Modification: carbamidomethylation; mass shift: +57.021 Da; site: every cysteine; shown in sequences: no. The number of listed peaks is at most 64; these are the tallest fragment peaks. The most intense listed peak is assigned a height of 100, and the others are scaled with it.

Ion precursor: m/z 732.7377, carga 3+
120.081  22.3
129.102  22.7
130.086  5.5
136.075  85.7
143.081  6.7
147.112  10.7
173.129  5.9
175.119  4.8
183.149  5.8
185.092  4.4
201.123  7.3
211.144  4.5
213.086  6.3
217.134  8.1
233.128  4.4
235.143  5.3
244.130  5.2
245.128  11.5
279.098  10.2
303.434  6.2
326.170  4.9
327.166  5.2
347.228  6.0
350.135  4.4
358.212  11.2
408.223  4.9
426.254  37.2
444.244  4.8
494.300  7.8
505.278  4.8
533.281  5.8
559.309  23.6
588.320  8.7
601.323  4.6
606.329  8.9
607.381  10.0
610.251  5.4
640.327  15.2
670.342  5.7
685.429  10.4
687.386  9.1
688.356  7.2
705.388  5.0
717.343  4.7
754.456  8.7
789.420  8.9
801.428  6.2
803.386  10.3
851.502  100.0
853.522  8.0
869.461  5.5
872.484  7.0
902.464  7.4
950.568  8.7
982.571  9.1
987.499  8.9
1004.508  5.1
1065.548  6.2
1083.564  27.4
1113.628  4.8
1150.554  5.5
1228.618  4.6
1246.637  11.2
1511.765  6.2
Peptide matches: {"AATTVKLPDGEYVPFLFTVK": "secure"}
Mods: none | Chemical formula: C105H162N22O29 | Monoisotopic mass: 2195.1878 Da | Backbone bonds with an ion: 12 of 19 | Precursor neutral mass: 2195.191 Da | Stretches of unproven order: T4-V5, K6-L7, P8-E11, T18-V19
Peak assignments:
120.081  22.3 [F immonium]
129.102  22.7 [y1-H2O]
130.086  5.5 [y1-NH3]
136.075  85.7 [Y immonium]
143.081  6.7 [b2]
147.112  10.7 [y1]
173.129  5.9 [internal TV-CO]
175.119  4.8 [?]
183.149  5.8 [internal LP-CO]
185.092  4.4 [internal PD-CO]
201.123  7.3 [internal TV]
211.144  4.5 [internal LP]
213.086  6.3 [internal PD]
217.134  8.1 [internal PF-CO]
233.128  4.4 [?]
235.143  5.3 [?]
244.130  5.2 [b3]
245.128  11.5 [internal PF]
279.098  10.2 [?]
303.434  6.2 [?]
326.170  4.9 [internal LPD]
327.166  5.2 [b4-H2O]
347.228  6.0 [y3]
350.135  4.4 [internal GEY]
358.212  11.2 [internal PFL]
408.223  4.9 [?]
426.254  37.2 [y7 2+]
444.244  4.8 [b5]
494.300  7.8 [y4]
505.278  4.8 [internal PFLF]
533.281  5.8 [b11-H2O 2+]
559.309  23.6 [?]
588.320  8.7 [?]
601.323  4.6 [?]
606.329  8.9 [internal PFLFT]
607.381  10.0 [y5]
610.251  5.4 [?]
640.327  15.2 [?]
670.342  5.7 [?]
685.429  10.4 [b7]
687.386  9.1 [?]
688.356  7.2 [?]
705.388  5.0 [?]
717.343  4.7 [?]
754.456  8.7 [y6]
789.420  8.9 [?]
801.428  6.2 [?]
803.386  10.3 [?]
851.502  100.0 [y7]
853.522  8.0 [?]
869.461  5.5 [?]
872.484  7.0 [?]
902.464  7.4 [?]
950.568  8.7 [y8]
982.571  9.1 [?]
987.499  8.9 [?]
1004.508  5.1 [?]
1065.548  6.2 [b11-H2O]
1083.564  27.4 [b11]
1113.628  4.8 [y9]
1150.554  5.5 [?]
1228.618  4.6 [b12-H2O]
1246.637  11.2 [b12]
1511.765  6.2 [y13]

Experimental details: enzyme=trypsin. Precursors were fragmented using HCD.